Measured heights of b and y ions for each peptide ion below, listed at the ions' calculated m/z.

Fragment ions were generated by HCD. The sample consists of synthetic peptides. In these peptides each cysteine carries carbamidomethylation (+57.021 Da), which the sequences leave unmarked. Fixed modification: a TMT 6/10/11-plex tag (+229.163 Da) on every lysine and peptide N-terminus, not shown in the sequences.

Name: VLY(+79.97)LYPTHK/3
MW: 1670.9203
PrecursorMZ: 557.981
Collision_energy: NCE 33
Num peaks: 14
257.171 62 y2²⁺
307.695 17 y3²⁺
329.239 12 b1
356.221 100 y4²⁺
376.276 44 y1
437.753 7 y5²⁺
442.323 13 b2
513.335 39 y2
614.382 20 y3
685.352 30 b3
711.435 33 y4
798.436 48 b4
874.498 3 y5
961.500 40 b5

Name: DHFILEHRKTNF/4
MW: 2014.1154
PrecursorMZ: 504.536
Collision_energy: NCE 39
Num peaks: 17
166.086 8 y1
241.632 20 b2²⁺
315.166 13 b3²⁺
345.197 69 b1
371.708 2 b4²⁺
428.250 1 b5²⁺
447.772 2 y5²⁺
482.256 100 b2
516.301 33 y6²⁺
580.822 17 y7²⁺
617.353 4 b11³⁺
629.324 20 b3
637.364 56 y8²⁺
693.906 24 y9²⁺
738.435 5 y4
742.409 2 b4
767.441 5 y10²⁺

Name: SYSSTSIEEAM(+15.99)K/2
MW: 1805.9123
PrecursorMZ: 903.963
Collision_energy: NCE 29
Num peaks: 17
317.202 39 b1
376.276 100 y1
480.266 22 b2
523.311 11 y2
567.298 25 b3
594.348 24 y3
654.330 14 b4
723.391 16 y4
755.377 16 b5
842.409 23 b6
852.433 16 y5
955.493 18 b7
1052.550 9 y7
1084.536 26 b8
1213.579 18 b9
1284.616 19 b10
1490.725 13 y11

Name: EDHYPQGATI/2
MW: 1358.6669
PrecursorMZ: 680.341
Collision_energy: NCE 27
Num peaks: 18
233.150 8 y2
359.213 1 b1
436.211 5 b5²⁺
474.240 8 b2
489.267 2 y5
500.240 36 b6²⁺
528.751 41 b7²⁺
564.270 100 b8²⁺
586.320 59 y6
611.299 26 b3
614.793 51 b9²⁺
749.383 8 y7
774.362 79 b4
871.415 2 b5
886.442 1 y8
999.473 5 b6
1056.495 1 b7
1127.532 4 b8

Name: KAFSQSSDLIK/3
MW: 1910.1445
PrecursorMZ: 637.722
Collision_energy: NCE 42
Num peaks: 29
294.218 15 b1²⁺
329.736 22 b2²⁺
376.276 87 y1
403.270 27 b3²⁺
446.786 23 b4²⁺
489.360 42 y2
510.816 28 b5²⁺
554.332 14 b6²⁺
587.428 14 b1
597.848 6 b7²⁺
602.444 34 y3
655.361 100 b8²⁺
658.465 8 b2
711.903 11 b9²⁺
717.471 11 y4
768.445 2 b10²⁺
804.503 11 y5
805.534 8 b3
891.535 11 y6
892.566 8 b4
1019.593 3 y7
1020.624 3 b5
1106.625 3 y8
1107.656 3 b6
1194.688 1 b7
1253.694 2 y9
1309.715 10 b8
1324.731 2 y10
1422.799 2 b9

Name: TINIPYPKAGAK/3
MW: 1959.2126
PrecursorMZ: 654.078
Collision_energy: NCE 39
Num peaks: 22
331.218 42 b1
376.276 17 y1
444.302 23 b2
447.313 6 y2
466.818 2 y5²⁺
504.334 23 y3
515.345 100 y6²⁺
558.345 89 b3
575.371 25 y4
596.876 8 y7²⁺
645.403 66 y8²⁺
671.429 51 b4
693.431 8 b8²⁺
701.945 6 y9²⁺
728.950 4 b9²⁺
758.966 4 y10²⁺
768.482 2 b5
815.508 4 y11²⁺
931.545 8 b6
1029.682 15 y6
1192.745 2 y7
1289.798 8 y8

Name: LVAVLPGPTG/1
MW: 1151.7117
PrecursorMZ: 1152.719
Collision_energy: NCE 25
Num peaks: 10
274.140 1 y3
343.254 2 b1
428.214 12 y5
442.323 5 b2
513.360 10 b3
541.298 6 y6
612.428 37 b4
725.512 100 b5
822.565 1 b6
879.586 4 b7

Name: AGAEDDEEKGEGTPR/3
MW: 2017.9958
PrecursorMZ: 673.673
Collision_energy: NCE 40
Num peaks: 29
175.119 50 y1
272.172 46 y2
301.207 46 b1
358.229 25 b2
373.219 7 y3
429.266 35 b3
430.241 71 y4
487.285 30 y7²⁺
551.806 19 y8²⁺
558.308 34 b4
559.283 10 y5
616.328 100 y9²⁺
673.335 97 b5
673.841 41 y10²⁺
702.356 22 b9²⁺
730.867 16 b10²⁺
731.355 23 y11²⁺
788.362 90 b6
795.388 30 b11²⁺
795.876 24 y12²⁺
823.899 30 b12²⁺
831.394 8 y13²⁺
859.905 31 y14²⁺
874.423 14 b13²⁺
917.405 30 b7
922.949 32 b14²⁺
973.563 4 y7
1046.448 24 b8
1461.702 6 y11

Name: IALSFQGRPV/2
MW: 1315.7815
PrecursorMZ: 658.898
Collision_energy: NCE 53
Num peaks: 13
215.139 100 y2
343.254 86 b1
371.240 4 y3
414.291 100 b2
428.262 5 y4
527.375 47 b3
556.320 2 y5
614.407 31 b4
703.389 1 y6
761.476 2 b5
790.421 2 y7
903.505 1 y8
974.542 2 y9

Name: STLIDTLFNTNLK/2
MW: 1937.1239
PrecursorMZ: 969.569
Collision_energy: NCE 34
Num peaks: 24
317.202 22 b1
376.276 71 y1
418.250 40 b2
489.360 27 y2
531.334 64 b3
603.403 24 y3
644.418 46 b4
704.450 25 y4
759.445 100 b5
818.493 34 y5
860.493 26 b6
965.562 38 y6
973.577 32 b7
1078.646 15 y7
1120.645 19 b8
1179.693 46 y8
1234.688 10 b9
1294.720 31 y9
1335.736 6 b10
1407.804 14 y10
1449.779 8 b11
1520.889 7 y11
1562.863 7 b12
1621.936 3 y12

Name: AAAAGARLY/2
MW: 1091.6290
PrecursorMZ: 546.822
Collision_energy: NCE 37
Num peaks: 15
182.081 14 y1
295.165 14 y2
301.207 36 b1
372.244 29 b2
399.743 100 b7²⁺
443.282 38 b3
451.266 5 y3
456.285 15 b8²⁺
514.319 46 b4
571.340 76 b5
579.325 11 y5
642.377 48 b6
650.362 19 y6
721.399 32 y7
792.436 62 y8

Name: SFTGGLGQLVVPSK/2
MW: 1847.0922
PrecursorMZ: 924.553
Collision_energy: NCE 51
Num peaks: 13
317.202 86 b1
376.276 30 y1
463.308 17 y2
464.271 45 b2
560.361 31 y3
565.318 33 b3
622.340 36 b4
659.429 4 y4
679.361 100 b5
792.445 29 b6
849.467 31 b7
977.525 23 b8
1090.609 1 b9

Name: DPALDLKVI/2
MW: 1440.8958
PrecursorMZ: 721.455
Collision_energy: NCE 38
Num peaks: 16
231.170 2 y2
345.197 100 b1
442.250 4 b2
513.287 10 b3
549.360 2 y8²⁺
588.428 14 y3
606.374 40 b7²⁺
626.371 9 b4
655.908 23 b8²⁺
701.512 34 y4
741.398 37 b5
816.539 11 y5
854.482 8 b6
929.623 6 y6
1000.660 3 y7
1097.713 44 y8